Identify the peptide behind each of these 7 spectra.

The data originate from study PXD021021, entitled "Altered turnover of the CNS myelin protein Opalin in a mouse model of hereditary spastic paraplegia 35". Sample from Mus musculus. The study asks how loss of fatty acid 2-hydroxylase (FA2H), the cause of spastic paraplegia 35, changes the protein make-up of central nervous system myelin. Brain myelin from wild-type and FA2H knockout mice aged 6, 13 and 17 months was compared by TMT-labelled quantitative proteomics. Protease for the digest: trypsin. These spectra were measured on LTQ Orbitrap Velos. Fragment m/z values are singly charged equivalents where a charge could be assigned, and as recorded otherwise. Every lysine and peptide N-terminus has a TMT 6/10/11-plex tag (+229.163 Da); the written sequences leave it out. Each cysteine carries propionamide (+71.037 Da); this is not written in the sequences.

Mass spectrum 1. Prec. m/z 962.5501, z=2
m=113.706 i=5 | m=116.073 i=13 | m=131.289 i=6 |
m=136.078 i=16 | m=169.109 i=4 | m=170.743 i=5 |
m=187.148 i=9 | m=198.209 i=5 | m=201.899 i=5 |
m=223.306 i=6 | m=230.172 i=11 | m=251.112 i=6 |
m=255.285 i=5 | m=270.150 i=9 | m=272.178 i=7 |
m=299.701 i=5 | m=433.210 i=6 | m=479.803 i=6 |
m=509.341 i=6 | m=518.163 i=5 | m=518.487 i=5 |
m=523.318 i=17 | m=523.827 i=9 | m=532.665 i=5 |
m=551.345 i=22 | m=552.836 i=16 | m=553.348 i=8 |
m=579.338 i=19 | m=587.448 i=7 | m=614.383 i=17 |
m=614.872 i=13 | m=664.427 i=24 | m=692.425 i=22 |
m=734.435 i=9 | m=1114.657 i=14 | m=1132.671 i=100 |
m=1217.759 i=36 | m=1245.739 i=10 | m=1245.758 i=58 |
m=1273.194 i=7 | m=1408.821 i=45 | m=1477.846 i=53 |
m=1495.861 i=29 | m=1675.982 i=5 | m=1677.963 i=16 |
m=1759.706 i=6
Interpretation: KAGGWSSIYSVTIP (good, 90%)
Bond coverage: 5 of 13; Protein: Septin (Septin8, B1AQY9); Species: Mus musculus; Observed mass: 1923.086 Da
Assignments: 116.07 [y1+] | 136.08 [Imm-Y] | 230.17 [intact tag] | 614.87 [b8-NH3++] | 1114.66 [b7-H2O+] | 1132.67 [b7+] | 1217.76 [a8+] | 1245.76 [b8+] | 1408.82 [b9+] | 1477.85 [b10-H2O+] | 1495.86 [b10+] | 1677.96 [b12-H2O+]

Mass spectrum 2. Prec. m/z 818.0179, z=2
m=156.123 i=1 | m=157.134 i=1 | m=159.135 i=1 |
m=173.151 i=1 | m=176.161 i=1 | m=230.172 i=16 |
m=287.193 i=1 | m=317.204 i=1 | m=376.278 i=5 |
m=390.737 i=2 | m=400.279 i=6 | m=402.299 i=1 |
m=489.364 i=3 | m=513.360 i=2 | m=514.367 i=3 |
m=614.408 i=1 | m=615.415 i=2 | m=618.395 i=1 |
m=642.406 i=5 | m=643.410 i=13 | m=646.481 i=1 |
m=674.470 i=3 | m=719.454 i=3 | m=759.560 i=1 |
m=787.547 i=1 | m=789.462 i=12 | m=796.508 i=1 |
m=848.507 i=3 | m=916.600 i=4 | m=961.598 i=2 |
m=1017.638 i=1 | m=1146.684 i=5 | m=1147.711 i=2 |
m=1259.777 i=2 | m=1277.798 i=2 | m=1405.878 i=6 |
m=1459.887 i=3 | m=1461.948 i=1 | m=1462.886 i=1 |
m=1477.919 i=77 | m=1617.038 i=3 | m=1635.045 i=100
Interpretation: SKIETELK (good, 90%)
Bond coverage: 7 of 7; Protein: Calcyclin-binding protein (Cacybp, Q9CXW3); Species: Mus musculus; Observed mass: 1634.021 Da
Assignments: 230.17 [intact tag] | 317.20 [b1+] | 376.28 [y1+] | 489.36 [y2+] | 674.47 [b2+] | 719.45 [y4+] | 759.56 [a3+] | 787.55 [b3+] | 848.51 [y5+] | 916.60 [b4+] | 1017.64 [b5+] | 1146.68 [b6+] | 1259.78 [b7+] | 1635.05 [prec+]

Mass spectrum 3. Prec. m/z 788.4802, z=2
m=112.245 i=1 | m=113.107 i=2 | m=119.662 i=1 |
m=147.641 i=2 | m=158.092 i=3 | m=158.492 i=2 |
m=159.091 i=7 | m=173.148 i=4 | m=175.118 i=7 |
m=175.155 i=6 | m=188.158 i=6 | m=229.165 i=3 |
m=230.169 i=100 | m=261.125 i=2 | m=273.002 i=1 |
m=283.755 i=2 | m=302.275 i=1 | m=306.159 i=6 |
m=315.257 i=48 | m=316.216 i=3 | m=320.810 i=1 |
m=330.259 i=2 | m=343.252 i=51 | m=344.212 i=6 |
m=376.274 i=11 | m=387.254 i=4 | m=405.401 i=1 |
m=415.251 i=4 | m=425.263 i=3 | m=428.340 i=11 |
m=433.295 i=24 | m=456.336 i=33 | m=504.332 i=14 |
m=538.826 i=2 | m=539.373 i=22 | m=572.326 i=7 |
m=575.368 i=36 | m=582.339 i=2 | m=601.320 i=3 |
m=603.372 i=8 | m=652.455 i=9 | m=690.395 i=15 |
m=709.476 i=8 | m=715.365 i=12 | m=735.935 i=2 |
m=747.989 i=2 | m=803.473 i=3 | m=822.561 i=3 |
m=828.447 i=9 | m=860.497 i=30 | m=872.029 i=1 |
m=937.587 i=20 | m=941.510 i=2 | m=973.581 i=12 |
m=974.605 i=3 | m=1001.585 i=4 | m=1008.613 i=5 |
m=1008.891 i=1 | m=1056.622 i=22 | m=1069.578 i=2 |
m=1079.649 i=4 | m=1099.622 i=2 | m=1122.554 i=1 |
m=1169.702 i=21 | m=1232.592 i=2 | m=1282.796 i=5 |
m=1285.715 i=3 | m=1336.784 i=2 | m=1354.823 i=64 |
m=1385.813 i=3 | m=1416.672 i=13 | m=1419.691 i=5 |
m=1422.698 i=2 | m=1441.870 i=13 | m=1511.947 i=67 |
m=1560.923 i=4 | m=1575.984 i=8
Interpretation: ILM(+15.99)LGLDAAGK (firm, 99%)
Bond coverage: 10 of 10; Protein: ADP-ribosylation factor 6 (Arf6, P62331); Species: Mus musculus; Observed mass: 1574.946 Da
Assignments: 230.17 [intact tag] | 315.26 [a1+] | 343.25 [b1+] | 376.27 [y1+] | 428.34 [a2+] | 433.30 [y2+] | 456.34 [b2+] | 504.33 [y3+] | 539.37 [b3-CH4SO+] | 575.37 [y4+] | 603.37 [b3+] | 652.46 [b4-CH4SO+] | 690.40 [y5+] | 709.48 [b5-CH4SO+] | 803.47 [y6+] | 822.56 [b6-CH4SO+] | 860.50 [y7+] | 937.59 [b7-CH4SO+] | 973.58 [y8+] | 1001.59 [b7+] | 1056.62 [y9-CH4SO+] | 1169.70 [y10-CH4SO+]

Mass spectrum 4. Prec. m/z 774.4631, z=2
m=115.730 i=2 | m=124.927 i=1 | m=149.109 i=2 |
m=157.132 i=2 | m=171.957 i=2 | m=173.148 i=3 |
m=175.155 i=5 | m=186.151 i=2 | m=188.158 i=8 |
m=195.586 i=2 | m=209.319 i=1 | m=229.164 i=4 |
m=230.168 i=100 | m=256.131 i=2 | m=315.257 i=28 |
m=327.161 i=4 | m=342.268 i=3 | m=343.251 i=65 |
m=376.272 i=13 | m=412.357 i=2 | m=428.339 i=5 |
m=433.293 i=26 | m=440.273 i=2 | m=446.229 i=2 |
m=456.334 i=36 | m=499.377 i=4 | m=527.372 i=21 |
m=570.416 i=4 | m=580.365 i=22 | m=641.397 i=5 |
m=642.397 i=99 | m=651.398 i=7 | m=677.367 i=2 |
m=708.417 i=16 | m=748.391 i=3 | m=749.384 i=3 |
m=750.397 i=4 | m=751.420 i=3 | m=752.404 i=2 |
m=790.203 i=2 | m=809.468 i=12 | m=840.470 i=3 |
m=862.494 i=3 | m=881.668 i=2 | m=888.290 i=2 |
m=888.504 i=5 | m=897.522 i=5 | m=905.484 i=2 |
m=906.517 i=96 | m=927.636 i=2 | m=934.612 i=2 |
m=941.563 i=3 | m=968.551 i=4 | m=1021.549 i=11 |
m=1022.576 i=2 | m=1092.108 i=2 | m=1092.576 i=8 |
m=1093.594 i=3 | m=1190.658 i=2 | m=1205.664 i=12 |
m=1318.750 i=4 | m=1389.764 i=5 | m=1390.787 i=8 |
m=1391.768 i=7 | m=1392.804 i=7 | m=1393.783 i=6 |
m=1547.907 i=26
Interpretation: LLADPTGAFGK (firm, 99%)
Bond coverage: 10 of 10; Protein: Peroxiredoxin-5, mitochondrial (Prdx5, P99029); Species: Mus musculus; Observed mass: 1546.912 Da
Assignments: 230.17 [intact tag] | 315.26 [a1+] | 327.16 [internal PTGA] | 343.25 [b1+] | 376.27 [y1+] | 428.34 [a2+] | 433.29 [y2+] | 456.33 [b2+] | 499.38 [a3+] | 527.37 [b3+] | 580.37 [y3+] | 642.40 [b4+] | 651.40 [y4+] | 708.42 [y5+] | 809.47 [y6+] | 888.50 [y7-H2O+] | 897.52 [b7+] | 906.52 [y7+] | 968.55 [b8+] | 1021.55 [y8+] | 1092.58 [y9+] | 1205.66 [y10+] | 1547.91 [prec+]

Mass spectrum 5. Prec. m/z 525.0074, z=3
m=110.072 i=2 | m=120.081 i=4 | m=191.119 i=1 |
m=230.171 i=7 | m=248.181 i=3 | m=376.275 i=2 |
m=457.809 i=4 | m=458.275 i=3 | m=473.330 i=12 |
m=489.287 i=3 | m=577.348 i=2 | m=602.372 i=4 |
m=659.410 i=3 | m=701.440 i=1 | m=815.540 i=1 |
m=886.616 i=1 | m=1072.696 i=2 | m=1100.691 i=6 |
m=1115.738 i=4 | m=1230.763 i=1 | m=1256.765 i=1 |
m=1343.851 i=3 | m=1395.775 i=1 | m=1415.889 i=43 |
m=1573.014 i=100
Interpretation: LDKVWPK (firm, 99%)
Bond coverage: 6 of 6; Protein: Calcium-transporting ATPase (Atp2b3, Q0VF55); Species: Mus musculus; Observed mass: 1572.000 Da
Assignments: 230.17 [intact tag] | 376.28 [y1+] | 457.81 [b4++] | 473.33 [y2+] | 659.41 [y3+] | 815.54 [b3+] | 1072.70 [a5+] | 1100.69 [b5+] | 1115.74 [y5+] | 1230.76 [y6+] | 1573.01 [prec+]

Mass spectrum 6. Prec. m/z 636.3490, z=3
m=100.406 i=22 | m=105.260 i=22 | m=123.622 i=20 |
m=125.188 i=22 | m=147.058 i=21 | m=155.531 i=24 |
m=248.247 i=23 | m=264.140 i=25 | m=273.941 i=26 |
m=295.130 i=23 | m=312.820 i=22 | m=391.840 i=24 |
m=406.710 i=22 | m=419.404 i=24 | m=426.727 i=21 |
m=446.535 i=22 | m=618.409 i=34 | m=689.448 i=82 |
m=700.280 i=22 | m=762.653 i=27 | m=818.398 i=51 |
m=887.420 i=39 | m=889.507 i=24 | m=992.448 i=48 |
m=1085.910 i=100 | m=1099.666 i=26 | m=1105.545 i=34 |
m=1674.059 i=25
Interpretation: DLNMDCIIAEIK (good, 90%)
Bond coverage: 4 of 11; Observed mass: 1906.025 Da
Assignments: 618.41 [y3+] | 689.45 [y4+] | 818.40 [b5+] | 992.45 [b6+]

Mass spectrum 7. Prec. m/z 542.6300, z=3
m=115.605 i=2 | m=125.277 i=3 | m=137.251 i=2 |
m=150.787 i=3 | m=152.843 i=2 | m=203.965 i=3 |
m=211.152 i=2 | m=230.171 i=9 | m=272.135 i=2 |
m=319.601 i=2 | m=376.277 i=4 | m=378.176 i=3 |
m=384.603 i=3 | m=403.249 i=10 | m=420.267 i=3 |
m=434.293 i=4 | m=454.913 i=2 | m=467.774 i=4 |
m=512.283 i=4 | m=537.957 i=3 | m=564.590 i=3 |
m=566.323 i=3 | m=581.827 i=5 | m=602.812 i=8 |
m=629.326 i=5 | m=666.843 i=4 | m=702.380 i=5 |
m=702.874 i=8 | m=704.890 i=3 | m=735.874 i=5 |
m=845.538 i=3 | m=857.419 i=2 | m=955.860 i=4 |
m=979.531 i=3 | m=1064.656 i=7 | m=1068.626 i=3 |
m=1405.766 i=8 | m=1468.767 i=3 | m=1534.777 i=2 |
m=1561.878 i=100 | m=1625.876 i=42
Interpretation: M(+15.99)SVEEVCRK (good, 90%)
Bond coverage: 4 of 8; Protein: Sodium/potassium-transporting ATPase subunit alpha-3 (Atp1a3, Q6PIC6); Species: Mus musculus; Observed mass: 1624.868 Da
Assignments: 230.17 [intact tag] | 376.28 [y1+] | 403.25 [y4++] | 467.77 [y5++] | 581.83 [y7++] | 1625.88 [prec+]